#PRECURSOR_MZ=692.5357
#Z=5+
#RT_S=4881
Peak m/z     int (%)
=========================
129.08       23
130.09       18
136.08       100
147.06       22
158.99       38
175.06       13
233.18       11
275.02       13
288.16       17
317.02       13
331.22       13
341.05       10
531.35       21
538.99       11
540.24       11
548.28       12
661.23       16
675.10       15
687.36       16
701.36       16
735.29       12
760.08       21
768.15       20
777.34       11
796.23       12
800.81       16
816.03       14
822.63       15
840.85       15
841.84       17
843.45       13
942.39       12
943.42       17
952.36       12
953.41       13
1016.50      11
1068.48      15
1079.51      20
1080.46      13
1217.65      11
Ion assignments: 735.29: y6 | 317.02: b4 | 687.36: b8 | 1068.48: b22-18^2 | 147.06: a2 | 175.06: y1 or b2 | 158.99: imm(W)
Match: SSAALLSGLGGNM[Oxidation]KAEHSSELPKPETDWESGTR
How sure: probable
Also possible: YPIEHGIITNWDDMEKIWHHTFYNELR selected as M+1 (outside chance)
Molecular formula: C145H232N42O54S | Calculated monoisotopic mass: 3457.6420 Da | Error: +0.0 ppm | Explained intensity: 18% | Bonds covered: 3 of 32 | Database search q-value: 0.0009 | From protein: Oocyte zinc finger protein XlCOF6-like isoform X1 (znf84.L, A0A8J1KZR5) | Position in protein: 64-96 | Protein's organism: Xenopus laevis | Order not fixed by the main ion series: S1-A4, L5-G8, L9-D27, W28-R33

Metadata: Sample origin: Xenopus laevis. The proteins had been digested by trypsin. Fragmentation by HCD; spectra measured on Orbitrap Fusion. Fragment tolerance: 0.5 m/z.